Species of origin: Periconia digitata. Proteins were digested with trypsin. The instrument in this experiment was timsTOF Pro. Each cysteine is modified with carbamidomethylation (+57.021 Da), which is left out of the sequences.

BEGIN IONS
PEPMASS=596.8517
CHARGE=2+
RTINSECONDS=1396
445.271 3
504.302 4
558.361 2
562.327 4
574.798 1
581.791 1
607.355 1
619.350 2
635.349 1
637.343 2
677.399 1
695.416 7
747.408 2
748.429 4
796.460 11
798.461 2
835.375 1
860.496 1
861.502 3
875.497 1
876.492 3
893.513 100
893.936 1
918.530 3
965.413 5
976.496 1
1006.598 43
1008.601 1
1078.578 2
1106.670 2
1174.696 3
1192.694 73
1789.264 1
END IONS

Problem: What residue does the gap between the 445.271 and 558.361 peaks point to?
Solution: Spacing 113.090 -> leucine or isoleucine (L/I), residue mass 113.084.

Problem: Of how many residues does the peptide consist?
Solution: Number of residues: 11.

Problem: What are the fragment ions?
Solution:
mz,ion
445.271,y4+
558.361,y5+
562.327,int(PTHLL)
607.355,a6+
619.350,int(PTHLLG)
635.349,b6+
695.416,y6+
748.429,b7+
796.460,y7+
861.502,b8+
875.497,y8-H2O+
876.492,y8-NH3+
893.513,y8+
918.530,b9+
1006.598,y9+
1192.694,parent+

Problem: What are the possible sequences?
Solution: SVLPTHLLGQK - 0.99

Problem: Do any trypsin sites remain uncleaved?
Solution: Count: 0.

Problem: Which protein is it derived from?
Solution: FAD-binding FR-type domain-containing protein (PDIGIT_LOCUS2295, A0A9W4U6I1), residues 142 to 152.

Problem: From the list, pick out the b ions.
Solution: b6, b7, b8 and b9.